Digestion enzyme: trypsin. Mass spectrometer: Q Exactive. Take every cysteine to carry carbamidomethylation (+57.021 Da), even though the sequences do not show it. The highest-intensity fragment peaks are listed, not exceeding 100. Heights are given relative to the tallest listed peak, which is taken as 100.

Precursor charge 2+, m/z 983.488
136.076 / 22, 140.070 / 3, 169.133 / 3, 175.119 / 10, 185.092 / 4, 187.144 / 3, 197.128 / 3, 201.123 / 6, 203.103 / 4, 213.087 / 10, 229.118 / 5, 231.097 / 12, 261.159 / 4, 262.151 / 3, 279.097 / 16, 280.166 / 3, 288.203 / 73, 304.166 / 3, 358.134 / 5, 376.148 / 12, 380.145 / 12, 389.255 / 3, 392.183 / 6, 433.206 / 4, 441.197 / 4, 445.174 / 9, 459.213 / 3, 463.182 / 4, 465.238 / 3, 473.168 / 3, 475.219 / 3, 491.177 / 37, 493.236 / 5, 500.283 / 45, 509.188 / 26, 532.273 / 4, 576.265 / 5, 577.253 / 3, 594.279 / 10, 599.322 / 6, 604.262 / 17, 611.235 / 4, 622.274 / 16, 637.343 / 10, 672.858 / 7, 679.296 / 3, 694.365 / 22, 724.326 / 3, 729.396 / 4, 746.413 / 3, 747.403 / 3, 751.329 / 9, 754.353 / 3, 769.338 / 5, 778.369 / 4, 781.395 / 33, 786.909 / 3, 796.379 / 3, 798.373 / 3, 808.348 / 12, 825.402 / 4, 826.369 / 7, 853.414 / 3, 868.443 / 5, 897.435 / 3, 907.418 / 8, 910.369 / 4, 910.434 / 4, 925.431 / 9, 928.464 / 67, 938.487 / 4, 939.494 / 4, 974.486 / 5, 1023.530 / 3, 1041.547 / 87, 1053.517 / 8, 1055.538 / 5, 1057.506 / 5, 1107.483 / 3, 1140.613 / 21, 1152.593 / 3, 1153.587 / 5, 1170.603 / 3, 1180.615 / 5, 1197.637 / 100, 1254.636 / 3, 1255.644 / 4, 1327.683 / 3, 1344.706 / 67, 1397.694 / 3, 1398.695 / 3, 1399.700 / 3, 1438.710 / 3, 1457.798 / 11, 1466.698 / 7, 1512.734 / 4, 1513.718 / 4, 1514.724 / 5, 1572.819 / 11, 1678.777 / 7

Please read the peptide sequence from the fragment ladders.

With a charge of 2+, the precursor at m/z 983.488 amounts to 1964.961 Da as a neutral molecule.

For the y series, read from the C-terminus and start from water plus a proton (19.018):
y1 175.119: +156.101 = R
y2 288.203: +113.084 = L/I
y4 500.283: +212.080 = a gap (could be D + P, in either order)
y5 637.343: +137.060 = H
y6 694.365: +57.022 = G
y7 781.395: +87.030 = S
y8 928.464: +147.069 = F
y9 1041.547: +113.083 = L/I
y10 1140.613: +99.066 = V
y11 1197.637: +57.024 = G
y12 1344.706: +147.069 = F
y13 1457.798: +113.092 = L/I
y14 1572.819: +115.021 = D
Going from the last y ion to the whole peptide (MH+): 393.15 = an unassigned stretch

In the b series, reading runs from the N-terminus and begins at a proton (1.007):
b2 231.097: +230.090 = a gap (could be E + T, or M + V, in either order)
b4 509.188: +278.091 = a gap (could be D + Y, or F + M, or M + M(+15.99), in either order)
b5 622.274: +113.086 = L/I
b6 769.338: +147.064 = F
b7 826.369: +57.031 = G
b8 925.431: +99.062 = V
b 1466.698: +541.267 = an unassigned stretch
b 1678.777: +212.079 = a gap (could be D + P, in either order)
Gap between the last b ion and the whole peptide (MH+, less water): 269.18 = a gap (could be L/I + R, in either order)

Joining the ladders at b 231.097 and y 1572.819: 163.06 = Y

Putting the steps together: (230.090 Da)YDLFGVLFSGH(212.079 Da)LR. This is not a full sequence. Leu and Ile weigh the same, so both are written L.

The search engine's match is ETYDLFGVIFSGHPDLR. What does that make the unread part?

230.090 = ET (calculated 230.090)
212.079 = PD (calculated 212.080)
Its calculated mass is 1964.963 Da, and the precursor gives 1964.961.

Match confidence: secure, 99%
Fragment annotation: immonium Y 136.076 | y1 175.119 | internal-DL-CO 201.123 | a2 203.103 | b2-H2O 213.087 | internal-DL 229.118 | b2 231.097 | internal-LF 261.159 | internal-YD 279.097 | y2 288.203 | internal-FGV 304.166 | b3-H2O 376.148 | internal-TYD 380.145 | internal-YDL 392.183 | internal-DLFG 433.206 | b4-H2O 491.177 | y4 500.283 | b4 509.188 | a5 594.279 | y11++ 599.322 | b5-H2O 604.262 | b5 622.274 | y5 637.343 | y12++ 672.858 | y6 694.365 | y13++ 729.396 | b6-H2O 751.329 | b6 769.338 | y7 781.395 | y14++ 786.909 | b7-H2O 808.348 | b7 826.369 | y15++ 868.443 | a8 897.435 | b8-H2O 907.418 | b8 925.431 | y8 928.464 | precursor-H2O++ 974.486 | y9-H2O 1023.530 | y9 1041.547 | y10 1140.613 | y11-NH3 1180.615 | y11 1197.637 | y12-NH3 1327.683 | y12 1344.706 | a13 1438.710 | y13 1457.798 | b13 1466.698 | y14 1572.819 | b15 1678.777